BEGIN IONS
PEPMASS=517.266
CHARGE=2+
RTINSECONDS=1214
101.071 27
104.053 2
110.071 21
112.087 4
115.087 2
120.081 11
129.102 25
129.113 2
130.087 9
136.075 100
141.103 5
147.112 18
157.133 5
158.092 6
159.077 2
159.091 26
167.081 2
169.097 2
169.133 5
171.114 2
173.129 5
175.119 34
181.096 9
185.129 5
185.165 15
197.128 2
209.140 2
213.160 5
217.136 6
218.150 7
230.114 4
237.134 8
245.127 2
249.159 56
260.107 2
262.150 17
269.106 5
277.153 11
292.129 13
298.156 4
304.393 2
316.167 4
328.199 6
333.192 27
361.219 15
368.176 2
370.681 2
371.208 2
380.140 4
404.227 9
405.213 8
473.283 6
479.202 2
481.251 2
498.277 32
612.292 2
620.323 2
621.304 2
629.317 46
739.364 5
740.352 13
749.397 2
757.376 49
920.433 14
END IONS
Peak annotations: 101.071 [immonium Q], 104.053 [immonium M], 110.071 [immonium H], 112.087 [immonium R-NH3], 129.113 [immonium R], 136.075 [immonium Y], 158.092 [y1-NH3], 175.119 [y1], 209.140 [internal-HV-CO], 237.134 [internal-HV], 249.159 [a2], 260.107 [internal-QM], 262.150 [y2], 269.106 [internal-MH], 277.153 [b2], 292.129 [internal-YQ], 361.219 [y3], 368.176 [internal-MHV], 370.681 [y6-NH3++], 405.213 [b3], 481.251 [y4-NH3], 498.277 [y4], 612.292 [y5-NH3], 629.317 [y5], 739.364 [y6-H2O], 740.352 [y6-NH3], 757.376 [y6], 920.433 [y7]
Sequence: LYQMHVSR
Estimated probability: 0.99
PTMs: none
Elemental formula: C45H72N14O12S
Matched intensity: 67%
Cleavages seen: 7 of 7
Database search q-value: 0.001
Measured neutral mass: 1032.517 Da
Order taken from the database: none

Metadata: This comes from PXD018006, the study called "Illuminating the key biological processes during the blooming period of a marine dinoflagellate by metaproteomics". Species: Prorocentrum donghaiense. Peptides were generated by digestion with trypsin. Mass spectrometer: Q Exactive HF. Fragmentation method: HCD.